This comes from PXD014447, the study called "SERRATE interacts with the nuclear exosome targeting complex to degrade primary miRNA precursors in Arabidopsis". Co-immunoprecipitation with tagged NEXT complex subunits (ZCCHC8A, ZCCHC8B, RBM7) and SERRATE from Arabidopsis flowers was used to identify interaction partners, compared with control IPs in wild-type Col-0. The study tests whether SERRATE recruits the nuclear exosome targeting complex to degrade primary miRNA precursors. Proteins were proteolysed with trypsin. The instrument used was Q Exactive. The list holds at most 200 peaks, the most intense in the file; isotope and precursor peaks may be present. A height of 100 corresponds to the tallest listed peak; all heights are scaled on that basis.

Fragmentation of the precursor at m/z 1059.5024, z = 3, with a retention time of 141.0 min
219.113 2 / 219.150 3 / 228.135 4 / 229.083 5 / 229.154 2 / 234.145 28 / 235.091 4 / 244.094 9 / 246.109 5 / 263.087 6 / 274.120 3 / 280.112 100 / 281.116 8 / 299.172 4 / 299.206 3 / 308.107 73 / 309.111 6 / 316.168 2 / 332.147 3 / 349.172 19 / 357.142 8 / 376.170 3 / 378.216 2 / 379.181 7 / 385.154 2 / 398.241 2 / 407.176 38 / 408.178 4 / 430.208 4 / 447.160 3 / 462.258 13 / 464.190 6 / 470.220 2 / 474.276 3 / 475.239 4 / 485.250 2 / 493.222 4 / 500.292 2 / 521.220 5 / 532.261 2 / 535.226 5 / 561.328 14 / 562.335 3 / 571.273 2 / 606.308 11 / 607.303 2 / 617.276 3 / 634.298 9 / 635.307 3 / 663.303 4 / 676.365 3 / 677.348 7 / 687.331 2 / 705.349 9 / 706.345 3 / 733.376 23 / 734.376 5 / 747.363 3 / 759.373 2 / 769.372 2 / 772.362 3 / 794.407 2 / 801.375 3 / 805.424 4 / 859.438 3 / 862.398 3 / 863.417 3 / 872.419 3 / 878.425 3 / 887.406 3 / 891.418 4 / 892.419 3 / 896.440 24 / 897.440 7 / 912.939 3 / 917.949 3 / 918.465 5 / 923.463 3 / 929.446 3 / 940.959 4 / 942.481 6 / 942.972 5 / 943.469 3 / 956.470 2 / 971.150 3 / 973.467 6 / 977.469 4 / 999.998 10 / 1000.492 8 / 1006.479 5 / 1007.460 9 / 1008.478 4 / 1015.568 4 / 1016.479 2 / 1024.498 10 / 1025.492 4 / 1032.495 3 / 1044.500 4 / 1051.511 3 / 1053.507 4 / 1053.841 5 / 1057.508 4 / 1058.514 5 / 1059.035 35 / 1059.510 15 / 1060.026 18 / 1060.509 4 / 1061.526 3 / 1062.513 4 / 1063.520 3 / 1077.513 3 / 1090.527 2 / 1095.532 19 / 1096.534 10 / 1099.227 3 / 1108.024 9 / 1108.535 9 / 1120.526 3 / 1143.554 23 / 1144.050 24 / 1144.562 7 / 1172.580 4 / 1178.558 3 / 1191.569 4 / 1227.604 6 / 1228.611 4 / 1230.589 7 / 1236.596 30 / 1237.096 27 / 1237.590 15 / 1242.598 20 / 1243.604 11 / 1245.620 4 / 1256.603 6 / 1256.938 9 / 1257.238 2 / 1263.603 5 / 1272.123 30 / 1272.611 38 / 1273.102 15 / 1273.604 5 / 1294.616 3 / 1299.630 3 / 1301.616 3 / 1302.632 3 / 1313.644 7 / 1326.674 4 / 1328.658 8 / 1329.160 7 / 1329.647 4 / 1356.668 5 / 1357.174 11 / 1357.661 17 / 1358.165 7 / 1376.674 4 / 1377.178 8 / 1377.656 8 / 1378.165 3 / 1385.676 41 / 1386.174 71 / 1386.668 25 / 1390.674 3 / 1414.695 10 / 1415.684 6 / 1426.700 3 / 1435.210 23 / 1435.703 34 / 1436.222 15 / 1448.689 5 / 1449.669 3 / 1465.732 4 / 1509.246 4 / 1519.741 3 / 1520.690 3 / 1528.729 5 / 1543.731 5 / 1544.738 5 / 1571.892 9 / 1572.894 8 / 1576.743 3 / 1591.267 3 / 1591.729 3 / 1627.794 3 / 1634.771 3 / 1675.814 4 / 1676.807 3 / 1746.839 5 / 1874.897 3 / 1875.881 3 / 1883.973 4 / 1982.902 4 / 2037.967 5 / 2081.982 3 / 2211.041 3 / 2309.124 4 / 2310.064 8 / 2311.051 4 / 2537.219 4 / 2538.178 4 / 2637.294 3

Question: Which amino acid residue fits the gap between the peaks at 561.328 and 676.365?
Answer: The separation is 115.037, consistent with aspartate (D) at residue mass 115.027.

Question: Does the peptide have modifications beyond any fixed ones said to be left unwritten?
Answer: Yep: carbamidomethylation on C1.

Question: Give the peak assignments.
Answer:
  219.113 AF internal
  228.135 GGL internal
  234.145 y2
  280.112 a2
  281.116 a2 iso1
  299.172 GGLA internal
  308.107 b2
  309.111 b2 iso1
  332.147 y3-NH3
  349.172 y3
  379.181 a3
  407.176 b3
  408.178 b3 iso1
  430.208 AWAT internal
  462.258 y4
  464.190 b4
  493.222 a5
  521.220 b5
  561.328 y5
  562.335 y5 iso1
  606.308 a6
  634.298 b6
  635.307 b6 iso1
  676.365 y6
  677.348 a7
  687.331 b7-H2O
  705.349 b7
  706.345 b7 iso1
  733.376 y7
  734.376 y7 iso1
  772.362 y14++
  878.425 y8-H2O
  891.418 b8
  892.419 b8 iso1
  896.440 y8
  897.440 y8 iso1
  942.481 y17++
  999.998 y18++
  1000.492 y18++ iso1
  1006.479 y9-H2O
  1007.460 y9-NH3
  1024.498 y9
  1032.495 b19-H2O++
  1053.507 precursor-H2O+++
  1053.841 precursor-H2O+++ iso1
  1057.508 y19++
  1059.510 precursor+++
  1077.513 y10-H2O
  1095.532 y10
  1096.534 y10 iso1
  1108.024 y20++
  1108.535 y20++ iso1
  1143.554 y21++
  1144.050 y21++ iso1
  1227.604 y22-H2O++
  1236.596 y22++
  1237.096 y22++ iso1
  1237.590 y22++ iso2
  1242.598 y11
  1243.604 y11 iso1
  1263.603 y23-NH3++
  1272.123 y23++
  1313.644 y12
  1328.658 y24++
  1329.160 y24++ iso1
  1357.174 y25++
  1376.674 y26-H2O++
  1377.178 y26-NH3++
  1385.676 y26++
  1386.174 y26++ iso1
  1386.668 y26++ iso2
  1414.695 y13
  1426.700 y27-NH3++
  1435.210 y27++
  1435.703 y27++ iso1
  1449.669 b13
  1520.690 b14
  1543.731 y14
  1544.738 y14 iso1
  1883.973 y17
  2081.982 b19

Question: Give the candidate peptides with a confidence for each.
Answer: C[Carbamidomethyl]FVGGLAWATDDRALETAFAQYGDVIDSK
Estimated confidence: very strong, 99%

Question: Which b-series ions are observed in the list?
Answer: b2, b3, b4, b5, b6, b7, b8, b13, b14 and b19.

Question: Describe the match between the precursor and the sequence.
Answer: Against the calculated m/z of 1059.5046, the error is -2.1 ppm.

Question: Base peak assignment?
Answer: mz=280.112; ion=a2; description=the first 2 residues (CF), charge 1+, minus CO

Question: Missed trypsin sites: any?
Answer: It contains 1, located after R13.